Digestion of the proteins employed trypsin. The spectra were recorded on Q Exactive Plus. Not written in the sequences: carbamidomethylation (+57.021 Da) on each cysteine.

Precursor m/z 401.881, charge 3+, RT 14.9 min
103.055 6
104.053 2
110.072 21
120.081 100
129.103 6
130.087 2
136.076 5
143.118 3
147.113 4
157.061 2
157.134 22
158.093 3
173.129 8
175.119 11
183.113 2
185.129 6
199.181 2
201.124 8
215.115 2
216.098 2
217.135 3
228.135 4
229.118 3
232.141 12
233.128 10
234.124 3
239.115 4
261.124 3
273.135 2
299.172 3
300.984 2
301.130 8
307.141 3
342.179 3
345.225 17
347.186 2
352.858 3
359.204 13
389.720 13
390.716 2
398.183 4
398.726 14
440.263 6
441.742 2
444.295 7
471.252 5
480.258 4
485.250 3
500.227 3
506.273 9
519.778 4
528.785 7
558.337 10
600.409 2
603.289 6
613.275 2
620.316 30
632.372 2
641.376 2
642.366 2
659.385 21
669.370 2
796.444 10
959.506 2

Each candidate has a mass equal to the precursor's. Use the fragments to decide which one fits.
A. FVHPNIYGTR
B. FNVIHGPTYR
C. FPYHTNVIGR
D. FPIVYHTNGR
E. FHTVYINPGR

Candidate C.

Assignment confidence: 99%
Fragment matches: [(120.081, "imm F"), (110.072, "imm H"), (659.385, "y6"), (345.225, "y3"), (398.726, "y7^2"), (389.720, "y7-H2O^2"), (232.141, "y2"), (175.119, "y1"), (558.337, "y5"), (796.444, "y7"), (233.128, "internal-PY-CO"), (301.130, "internal-YH"), (528.785, "y9^2"), (444.295, "y4"), (471.252, "y8-H2O^2"), (136.076, "imm Y"), (480.258, "y8^2"), (398.183, "internal-PYH"), (239.115, "internal-HT"), (519.778, "y9-H2O^2"), (352.858, "y9^3"), (158.093, "y1-NH3"), (217.135, "a2"), (261.124, "internal-PY"), (959.506, "y8"), (215.115, "y2-NH3"), (273.135, "internal-YH-CO"), (216.098, "internal-TN"), (641.376, "y6-H2O"), (613.275, "internal-PYHTN")]